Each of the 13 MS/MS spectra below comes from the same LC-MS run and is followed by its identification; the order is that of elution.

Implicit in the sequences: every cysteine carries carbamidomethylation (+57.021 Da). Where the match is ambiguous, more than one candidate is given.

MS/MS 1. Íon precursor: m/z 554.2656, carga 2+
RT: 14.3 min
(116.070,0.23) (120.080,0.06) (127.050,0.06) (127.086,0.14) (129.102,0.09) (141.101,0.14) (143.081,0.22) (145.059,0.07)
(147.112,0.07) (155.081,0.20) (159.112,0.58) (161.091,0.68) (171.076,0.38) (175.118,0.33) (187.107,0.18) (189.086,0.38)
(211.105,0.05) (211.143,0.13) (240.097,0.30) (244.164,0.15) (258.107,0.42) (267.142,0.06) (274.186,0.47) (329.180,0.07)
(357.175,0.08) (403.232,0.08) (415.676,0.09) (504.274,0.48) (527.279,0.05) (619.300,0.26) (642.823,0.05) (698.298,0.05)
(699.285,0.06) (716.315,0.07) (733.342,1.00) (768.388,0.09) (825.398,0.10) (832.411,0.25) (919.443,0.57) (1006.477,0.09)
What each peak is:
175.118: y1+
274.186: y2+
403.232: y3+
504.274: y4+
619.300: y5+
733.342: y6+
832.411: y7+
919.443: y8+
1006.477: y9+
189.086: b2+
716.315: y6-NH3+
171.076: b2-H2O+
258.107: b3-H2O+
357.175: b4-H2O+
161.091: a2+
159.112: int(SV-CO)
187.107: int(SV)
Leading candidate: TSSVNDTEVR (0.99)
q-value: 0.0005

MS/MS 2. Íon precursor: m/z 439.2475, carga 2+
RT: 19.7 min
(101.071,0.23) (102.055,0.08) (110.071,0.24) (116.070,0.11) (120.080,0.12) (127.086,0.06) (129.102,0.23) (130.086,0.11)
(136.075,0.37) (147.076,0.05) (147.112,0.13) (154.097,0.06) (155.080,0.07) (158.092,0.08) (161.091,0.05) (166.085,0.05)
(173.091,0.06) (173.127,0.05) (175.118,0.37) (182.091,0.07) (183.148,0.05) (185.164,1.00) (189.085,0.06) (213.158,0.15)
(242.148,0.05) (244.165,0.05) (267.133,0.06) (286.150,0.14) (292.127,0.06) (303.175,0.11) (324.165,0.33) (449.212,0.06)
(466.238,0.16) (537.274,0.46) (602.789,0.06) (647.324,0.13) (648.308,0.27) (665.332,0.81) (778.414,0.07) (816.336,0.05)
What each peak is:
175.118: y1+
303.175: y2+
466.238: y3+
537.274: y4+
665.332: y5+
778.414: y6+
213.158: b2+
158.092: y1-NH3+
286.150: y2-NH3+
449.212: y3-NH3+
648.308: y5-NH3+
185.164: a2+
242.148: int(IQ)
292.127: int(YQ)
101.071: immonium Q
136.075: immonium Y
Leading candidate: VIQAYQR (0.99)
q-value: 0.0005

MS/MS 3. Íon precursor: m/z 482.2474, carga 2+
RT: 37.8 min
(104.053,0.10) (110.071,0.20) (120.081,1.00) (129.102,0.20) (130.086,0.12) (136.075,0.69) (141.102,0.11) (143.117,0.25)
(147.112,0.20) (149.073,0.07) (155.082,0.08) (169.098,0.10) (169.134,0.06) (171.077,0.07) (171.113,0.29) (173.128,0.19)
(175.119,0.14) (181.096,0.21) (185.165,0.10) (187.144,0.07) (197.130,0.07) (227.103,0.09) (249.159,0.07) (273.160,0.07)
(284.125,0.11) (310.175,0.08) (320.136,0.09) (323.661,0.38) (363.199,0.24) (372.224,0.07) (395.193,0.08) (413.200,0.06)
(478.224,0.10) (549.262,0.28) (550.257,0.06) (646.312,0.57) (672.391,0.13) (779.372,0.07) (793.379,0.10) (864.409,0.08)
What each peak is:
175.119: y1+
363.199: y3+
478.224: y4+
549.262: y5+
646.312: y6+
323.661: y6++
793.379: y7+
171.113: b2+
143.117: a2+
141.102: int(PA-CO)
169.098: int(PA)
284.125: int(PAD)
120.081: immonium F
Leading candidate: VAFPADSTR (0.99)
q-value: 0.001

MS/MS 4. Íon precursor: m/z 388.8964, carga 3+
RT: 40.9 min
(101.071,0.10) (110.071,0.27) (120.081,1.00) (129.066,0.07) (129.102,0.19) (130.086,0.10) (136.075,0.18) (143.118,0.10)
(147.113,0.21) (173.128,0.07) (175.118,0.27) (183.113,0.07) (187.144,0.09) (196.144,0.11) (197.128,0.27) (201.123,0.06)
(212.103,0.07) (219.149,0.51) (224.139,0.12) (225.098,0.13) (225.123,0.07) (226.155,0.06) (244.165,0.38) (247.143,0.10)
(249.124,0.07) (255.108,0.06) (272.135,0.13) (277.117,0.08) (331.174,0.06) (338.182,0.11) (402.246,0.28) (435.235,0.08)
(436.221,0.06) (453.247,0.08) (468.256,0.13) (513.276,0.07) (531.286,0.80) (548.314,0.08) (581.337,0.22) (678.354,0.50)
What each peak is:
147.113: y1+
244.165: y2+
468.256: y4+
581.337: y5+
129.102: y1-H2O+
130.086: y1-NH3+
226.155: y2-H2O+
224.139: b2-H2O+
225.123: b2-NH3+
453.247: b4-H2O+
101.071: a1+
338.182: int(LSH)
435.235: int(LSHP)
110.071: immonium H
Leading candidate: QLQTLLSHPK (0.90)
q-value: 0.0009

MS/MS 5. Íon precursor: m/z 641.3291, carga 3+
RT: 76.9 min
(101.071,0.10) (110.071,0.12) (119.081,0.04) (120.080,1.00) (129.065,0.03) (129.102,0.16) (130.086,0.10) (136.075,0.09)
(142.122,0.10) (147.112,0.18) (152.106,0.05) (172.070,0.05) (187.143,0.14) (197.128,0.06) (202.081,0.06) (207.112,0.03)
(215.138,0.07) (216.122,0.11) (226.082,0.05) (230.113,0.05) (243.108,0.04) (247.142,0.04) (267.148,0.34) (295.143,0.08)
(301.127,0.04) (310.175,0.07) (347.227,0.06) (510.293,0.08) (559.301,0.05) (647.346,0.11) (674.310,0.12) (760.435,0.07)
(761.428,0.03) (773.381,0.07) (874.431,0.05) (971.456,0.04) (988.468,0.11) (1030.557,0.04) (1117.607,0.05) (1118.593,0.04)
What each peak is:
147.112: y1+
347.227: y3+
510.293: y4+
647.346: y5+
760.435: y6+
1030.557: y9+
1117.607: y10+
559.301: y10++
215.138: b2+
129.102: y1-H2O+
130.086: y1-NH3+
197.128: b2-H2O+
187.143: a2+
172.070: int(NG)
202.081: int(GGS)
230.113: int(TQ)
243.108: int(QN)
301.127: int(HY)
101.071: immonium Q
110.071: immonium H
120.080: immonium F
136.075: immonium Y
Leading candidate: LTQNGGSFSGNVIHYSLK (0.90)
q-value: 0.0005

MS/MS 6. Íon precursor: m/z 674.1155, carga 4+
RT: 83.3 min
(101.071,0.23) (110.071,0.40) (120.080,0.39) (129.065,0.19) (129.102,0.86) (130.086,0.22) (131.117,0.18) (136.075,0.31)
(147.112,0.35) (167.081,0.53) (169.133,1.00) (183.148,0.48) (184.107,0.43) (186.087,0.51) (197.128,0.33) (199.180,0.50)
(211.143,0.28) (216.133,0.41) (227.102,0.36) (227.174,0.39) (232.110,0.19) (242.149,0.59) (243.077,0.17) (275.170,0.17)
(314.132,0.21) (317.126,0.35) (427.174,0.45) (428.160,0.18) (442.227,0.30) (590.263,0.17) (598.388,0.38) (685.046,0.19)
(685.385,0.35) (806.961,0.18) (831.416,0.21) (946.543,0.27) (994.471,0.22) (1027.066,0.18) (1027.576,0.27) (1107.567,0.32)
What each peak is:
147.112: y1+
275.170: y2+
598.388: y5+
946.543: y8+
1027.066: y18++
685.046: y18+++
317.126: b3+
129.102: y1-H2O+
130.086: y1-NH3+
243.077: b2-NH3+
427.174: b4-H2O+
428.160: b4-NH3+
101.071: a1+
232.110: a2+
314.132: int(PES)
442.227: int(PESK)
110.071: immonium H
685.385: y18+++ iso1
1027.576: y18++ iso1
Leading candidate: QMGQPVPESKPILEVNPNHPLIQK (0.90)
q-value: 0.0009

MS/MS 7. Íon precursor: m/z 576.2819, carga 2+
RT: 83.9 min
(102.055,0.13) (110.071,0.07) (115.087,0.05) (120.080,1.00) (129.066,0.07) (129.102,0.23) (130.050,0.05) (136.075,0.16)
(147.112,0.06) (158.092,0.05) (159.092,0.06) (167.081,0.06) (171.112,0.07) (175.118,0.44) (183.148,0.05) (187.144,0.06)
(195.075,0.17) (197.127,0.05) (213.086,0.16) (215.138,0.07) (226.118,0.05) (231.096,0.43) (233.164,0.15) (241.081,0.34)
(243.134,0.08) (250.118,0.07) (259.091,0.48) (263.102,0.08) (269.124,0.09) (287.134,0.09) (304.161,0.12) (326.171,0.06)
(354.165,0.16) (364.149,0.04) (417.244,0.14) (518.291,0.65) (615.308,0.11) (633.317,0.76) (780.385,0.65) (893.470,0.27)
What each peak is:
175.118: y1+
304.161: y2+
417.244: y3+
518.291: y4+
633.317: y5+
780.385: y6+
893.470: y7+
259.091: b2+
158.092: y1-NH3+
287.134: y2-NH3+
615.308: y5-H2O+
241.081: b2-H2O+
354.165: b3-H2O+
102.055: a1+
231.096: a2+
187.144: int(TI-CO)
197.127: int(TI-H2O)
215.138: int(TI)
243.134: int(EL)
263.102: int(FD)
364.149: int(FDT)
120.080: immonium F
Leading candidate: EELFDTIER (0.99)
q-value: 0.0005

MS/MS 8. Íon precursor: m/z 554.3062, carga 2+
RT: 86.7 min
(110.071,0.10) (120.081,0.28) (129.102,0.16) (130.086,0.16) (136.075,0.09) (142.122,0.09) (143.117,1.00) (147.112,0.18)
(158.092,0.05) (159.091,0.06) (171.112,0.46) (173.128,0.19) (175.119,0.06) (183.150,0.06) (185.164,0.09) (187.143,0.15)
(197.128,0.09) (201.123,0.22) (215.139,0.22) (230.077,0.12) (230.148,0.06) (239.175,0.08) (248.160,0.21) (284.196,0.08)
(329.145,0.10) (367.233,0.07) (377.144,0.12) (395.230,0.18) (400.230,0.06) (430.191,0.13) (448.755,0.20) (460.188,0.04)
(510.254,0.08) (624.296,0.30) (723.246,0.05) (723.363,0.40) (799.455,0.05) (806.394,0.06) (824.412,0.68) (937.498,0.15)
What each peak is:
147.112: y1+
248.160: y2+
395.230: y3+
510.254: y4+
624.296: y5+
723.363: y6+
824.412: y7+
937.498: y8+
171.112: b2+
284.196: b3+
129.102: y1-H2O+
130.086: y1-NH3+
230.148: y2-H2O+
806.394: y7-H2O+
367.233: b4-H2O+
143.117: a2+
173.128: int(TV-CO)
187.143: int(IT-CO)
197.128: int(IT-H2O)
201.123: int(TV)
215.139: int(IT)
230.077: int(ND)
329.145: int(VND)
377.144: int(NDF)
430.191: int(TVND)
120.081: immonium F
Leading candidate: GLITVNDFTK (0.99)
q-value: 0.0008

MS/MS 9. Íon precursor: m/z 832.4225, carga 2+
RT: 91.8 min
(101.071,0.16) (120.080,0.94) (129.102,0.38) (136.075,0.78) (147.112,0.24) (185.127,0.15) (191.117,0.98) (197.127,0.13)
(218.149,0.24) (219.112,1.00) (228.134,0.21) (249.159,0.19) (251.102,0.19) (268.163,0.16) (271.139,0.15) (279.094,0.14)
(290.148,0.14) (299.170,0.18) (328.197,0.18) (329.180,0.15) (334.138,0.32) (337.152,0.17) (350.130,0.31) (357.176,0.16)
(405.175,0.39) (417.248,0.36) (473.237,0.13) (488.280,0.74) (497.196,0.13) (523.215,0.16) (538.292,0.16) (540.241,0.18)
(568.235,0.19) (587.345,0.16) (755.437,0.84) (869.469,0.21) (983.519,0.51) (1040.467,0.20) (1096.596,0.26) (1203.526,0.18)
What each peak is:
147.112: y1+
218.149: y2+
417.248: y4+
488.280: y5+
587.345: y6+
755.437: y8+
983.519: y10+
1096.596: y11+
219.112: b2+
290.148: b3+
405.175: b4+
568.235: b5+
129.102: y1-H2O+
328.197: y3-H2O+
329.180: y3-NH3+
191.117: a2+
540.241: a5+
228.134: int(IN)
251.102: int(DY-CO)
268.163: int(PAV)
271.139: int(AAQ)
279.094: int(DY)
334.138: int(FAD)
350.130: int(ADY)
497.196: int(FADY)
538.292: int(PAVAAQ)
101.071: immonium Q
120.080: immonium F
136.075: immonium Y
Leading candidate: AFADYINNPAVAAQAK (0.99)
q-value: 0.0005

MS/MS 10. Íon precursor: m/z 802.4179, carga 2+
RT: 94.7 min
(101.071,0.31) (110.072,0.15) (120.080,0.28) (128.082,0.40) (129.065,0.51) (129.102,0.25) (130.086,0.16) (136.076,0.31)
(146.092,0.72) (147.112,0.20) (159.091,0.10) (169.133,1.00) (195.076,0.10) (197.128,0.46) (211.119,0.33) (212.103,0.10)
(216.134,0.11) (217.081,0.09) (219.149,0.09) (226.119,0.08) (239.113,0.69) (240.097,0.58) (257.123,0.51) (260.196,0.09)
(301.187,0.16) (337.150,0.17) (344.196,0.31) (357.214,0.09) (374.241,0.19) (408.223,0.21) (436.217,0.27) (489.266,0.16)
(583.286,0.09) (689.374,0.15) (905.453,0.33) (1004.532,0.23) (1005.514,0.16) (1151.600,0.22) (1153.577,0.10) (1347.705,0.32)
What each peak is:
147.112: y1+
260.196: y2+
374.241: y3+
489.266: y4+
689.374: y6+
905.453: y8+
1004.532: y9+
1151.600: y10+
1347.705: y12+
257.123: b2+
129.102: y1-H2O+
130.086: y1-NH3+
357.214: y3-NH3+
239.113: b2-H2O+
240.097: b2-NH3+
337.150: b3-NH3+
436.217: b4-NH3+
583.286: b5-NH3+
101.071: a1+
169.133: int(PV-CO)
197.128: int(PV)
217.081: int(SE)
226.119: int(QP)
344.196: int(PVF)
120.080: immonium F
Leading candidate: QQPVFVSESIDNLK (0.99)
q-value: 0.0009

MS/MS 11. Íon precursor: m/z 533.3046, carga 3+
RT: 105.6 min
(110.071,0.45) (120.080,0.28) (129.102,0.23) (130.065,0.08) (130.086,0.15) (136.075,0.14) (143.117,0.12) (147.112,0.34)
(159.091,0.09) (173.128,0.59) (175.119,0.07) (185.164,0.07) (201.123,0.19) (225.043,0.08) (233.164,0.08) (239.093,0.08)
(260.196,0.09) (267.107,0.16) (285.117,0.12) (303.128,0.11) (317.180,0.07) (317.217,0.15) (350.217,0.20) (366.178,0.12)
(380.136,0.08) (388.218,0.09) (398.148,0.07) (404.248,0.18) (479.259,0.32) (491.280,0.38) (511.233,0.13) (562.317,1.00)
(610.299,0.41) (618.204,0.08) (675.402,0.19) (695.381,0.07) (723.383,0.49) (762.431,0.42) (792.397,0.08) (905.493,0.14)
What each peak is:
147.112: y1+
260.196: y2+
317.217: y3+
404.248: y4+
491.280: y5+
562.317: y6+
675.402: y7+
762.431: y8+
350.217: b3+
479.259: b4+
610.299: b5+
723.383: b6+
129.102: y1-H2O+
130.086: y1-NH3+
905.493: b8-H2O+
185.164: a2+
173.128: int(LS-CO)
201.123: int(LS)
267.107: int(HE)
303.128: int(ASSG)
380.136: int(HEM-H2O)
398.148: int(HEM)
511.233: int(IHEM)
110.071: immonium H
Leading candidate: VIHEMLLSIASSGIK (0.99)
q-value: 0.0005
Protein match: Glutamate decarboxylase (DASC09_044590, A0AAV5QQV8)

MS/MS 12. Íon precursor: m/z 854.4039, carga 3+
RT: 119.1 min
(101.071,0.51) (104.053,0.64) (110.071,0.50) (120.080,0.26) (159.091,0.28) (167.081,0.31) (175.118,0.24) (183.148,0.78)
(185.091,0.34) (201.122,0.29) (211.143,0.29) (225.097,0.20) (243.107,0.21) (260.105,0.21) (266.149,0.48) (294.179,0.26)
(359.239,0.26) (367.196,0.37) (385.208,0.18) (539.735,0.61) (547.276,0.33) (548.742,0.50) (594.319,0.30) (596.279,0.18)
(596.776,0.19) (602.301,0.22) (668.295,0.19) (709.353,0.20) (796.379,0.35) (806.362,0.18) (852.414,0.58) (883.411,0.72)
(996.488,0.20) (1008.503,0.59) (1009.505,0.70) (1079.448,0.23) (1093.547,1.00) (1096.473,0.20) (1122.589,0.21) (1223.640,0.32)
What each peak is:
294.179: y2+
594.319: y5+
709.353: y6+
796.379: y7+
883.411: y8+
996.488: y9+
1093.547: y10+
547.276: y10++
243.107: b2+
1096.473: b10+
548.742: b10++
602.301: y11-H2O++
225.097: b2-H2O+
1079.448: b10-NH3+
539.735: b10-H2O++
596.279: b11-H2O++
596.776: b11-NH3++
101.071: a1+
183.148: int(PL-CO)
201.122: int(LS)
211.143: int(PL)
260.105: int(MQ)
385.208: int(PLSS)
104.053: immonium M
110.071: immonium H
120.080: immonium F
159.091: immonium W
Leading candidate: QNWASHVSADLMQPLSSDTAQFK (0.90)
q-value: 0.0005

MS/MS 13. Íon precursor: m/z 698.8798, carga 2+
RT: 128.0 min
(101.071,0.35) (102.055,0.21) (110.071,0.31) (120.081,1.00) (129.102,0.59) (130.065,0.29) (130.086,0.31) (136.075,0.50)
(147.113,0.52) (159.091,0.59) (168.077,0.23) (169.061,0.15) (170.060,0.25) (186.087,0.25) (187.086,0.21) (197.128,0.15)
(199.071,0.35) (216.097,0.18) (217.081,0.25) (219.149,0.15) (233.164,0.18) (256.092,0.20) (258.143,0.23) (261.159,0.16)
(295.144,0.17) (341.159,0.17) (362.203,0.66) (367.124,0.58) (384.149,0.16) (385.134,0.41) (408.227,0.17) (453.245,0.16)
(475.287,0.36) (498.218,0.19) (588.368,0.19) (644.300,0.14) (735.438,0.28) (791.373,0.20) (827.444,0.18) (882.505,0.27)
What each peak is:
147.113: y1+
362.203: y3+
475.287: y4+
588.368: y5+
735.438: y6+
882.505: y7+
186.087: b2+
129.102: y1-H2O+
130.086: y1-NH3+
258.143: y2-NH3+
168.077: b2-H2O+
169.061: b2-NH3+
256.092: b3-NH3+
384.149: b4-H2O+
385.134: b4-NH3+
498.218: b5-NH3+
644.300: b6-H2O+
791.373: b7-H2O+
101.071: a1+
199.071: int(SE-H2O)
216.097: int(SQ)
217.081: int(SE)
233.164: int(LF-CO)
261.159: int(LF)
295.144: int(FF)
408.227: int(LFF)
102.055: immonium E
120.081: immonium F
Leading candidate: QGSELFFILSQK (0.99)
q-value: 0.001

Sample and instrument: Proteolysis was carried out with trypsin. The fragmentation method was HCD, and the measurements were made on Q Exactive.